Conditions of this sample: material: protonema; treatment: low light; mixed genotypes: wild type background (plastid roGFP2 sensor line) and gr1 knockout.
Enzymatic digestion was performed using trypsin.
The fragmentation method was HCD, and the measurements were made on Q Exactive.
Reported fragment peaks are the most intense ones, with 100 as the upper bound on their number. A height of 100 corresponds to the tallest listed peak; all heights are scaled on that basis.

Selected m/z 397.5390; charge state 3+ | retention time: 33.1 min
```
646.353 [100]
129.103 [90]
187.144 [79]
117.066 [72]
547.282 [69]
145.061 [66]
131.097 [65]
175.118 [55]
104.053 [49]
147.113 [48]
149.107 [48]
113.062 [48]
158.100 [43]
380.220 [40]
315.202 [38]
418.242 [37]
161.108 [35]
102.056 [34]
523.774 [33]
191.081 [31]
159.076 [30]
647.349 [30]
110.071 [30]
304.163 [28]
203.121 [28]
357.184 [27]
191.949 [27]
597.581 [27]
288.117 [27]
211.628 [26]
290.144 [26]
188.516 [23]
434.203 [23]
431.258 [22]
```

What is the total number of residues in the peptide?
Residues: 11.

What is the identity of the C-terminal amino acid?
Arginine, R.

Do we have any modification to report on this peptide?
Negative.

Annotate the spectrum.
102.056 imm E, 117.066 a2+, 145.061 b2+, 175.118 y1+, 288.117 int GET, 290.144 y2+, 380.220 y6++, 418.242 y3+, 523.774 y9++, 547.282 y4+, 646.353 y5+

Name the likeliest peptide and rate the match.
GSGETIVEKDR, firm

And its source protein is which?
DnaJ-like protein (LOC112275040, A0A2K1INS2), residues 203 to 213 (shared; other genes: 1).

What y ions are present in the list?
y1, y2, y3, y4, y5, y6 and y9.

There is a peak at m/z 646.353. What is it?
The ion y5+ gives the peak at m/z 646.353; it corresponds to the last 5 residues (VEKDR), charge 1+.

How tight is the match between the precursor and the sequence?
Compared with the calculated m/z (397.5386), the error amounts to +1.1 ppm.